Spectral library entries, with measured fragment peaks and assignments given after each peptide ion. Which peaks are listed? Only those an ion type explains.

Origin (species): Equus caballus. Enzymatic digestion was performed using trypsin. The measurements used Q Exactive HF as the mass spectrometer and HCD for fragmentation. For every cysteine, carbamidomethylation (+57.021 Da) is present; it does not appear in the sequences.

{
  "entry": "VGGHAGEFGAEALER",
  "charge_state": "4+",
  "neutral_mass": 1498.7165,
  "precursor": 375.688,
  "mz_values": [110.072, 120.082, 129.103, 158.093, 175.120, 201.090, 205.098, 209.127, 243.135, 286.153, 287.135, 304.163, 417.247, 488.284, 599.320, 608.280, 617.328, 812.371, 883.403],
  "intensity_values": [3105, 10000, 1428, 977, 6675, 842, 792, 961, 944, 914, 1121, 6299, 6992, 7441, 2502, 3196, 2180, 3948, 1410],
  "ion": ["immonium H", "immonium F", "a2", "y1-17", "y1", "internal AE", "internal FG", "y3^2", "internal LE", "y2-18", "y2-17", "y2", "y3", "y4", "y5-18", "b7", "y5", "b9", "b10"]
}
ID confidence: firm

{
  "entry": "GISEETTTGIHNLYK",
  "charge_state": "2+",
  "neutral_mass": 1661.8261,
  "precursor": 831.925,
  "mz_values": [129.103, 130.087, 143.119, 147.113, 171.114, 189.088, 199.072, 217.083, 240.135, 258.146, 310.178, 346.126, 369.178, 423.261, 537.307, 674.365, 746.871, 787.457, 822.925, 844.471, 945.519, 1046.566, 1147.615, 1258.651, 1276.658, 1353.672, 1405.704, 1492.736],
  "intensity_values": [7366, 2384, 10000, 4651, 5630, 2095, 1406, 6014, 2221, 4088, 4126, 3675, 2105, 1417, 3741, 6295, 3929, 1391, 1744, 6736, 6872, 7502, 9551, 2013, 5593, 1352, 1815, 3857],
  "ion": ["y1-18", "y1-17", "a2", "y1", "b2", "internal SE-28", "internal SE-18", "internal SE", "b3-18", "b3", "y2", "internal SEE", "b4-18", "y3", "y4", "y5", "y13^2", "y6", "parent-18^2", "y7", "y8", "y9", "y10", "y11-18", "y11", "b13", "y12", "y13"]
}
ID confidence: firm

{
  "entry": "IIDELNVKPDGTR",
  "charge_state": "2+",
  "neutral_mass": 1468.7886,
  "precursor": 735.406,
  "mz_values": [175.120, 199.181, 227.176, 245.078, 333.190, 342.203, 358.162, 471.247, 500.285, 545.270, 564.806, 673.366, 678.863, 772.436, 869.456, 886.476, 999.561, 1128.607, 1243.634],
  "intensity_values": [2686, 8095, 3075, 2453, 6973, 2498, 3208, 4585, 1478, 10000, 1978, 6497, 2902, 3471, 1708, 7848, 3471, 1637, 7609],
  "ion": ["y1", "a2", "b2", "internal DE", "y3", "b3", "internal IDE", "b4", "y9^2", "y5", "y10^2", "y6", "y12^2", "y7", "y8-17", "y8", "y9", "y10", "y11"]
}
ID confidence: firm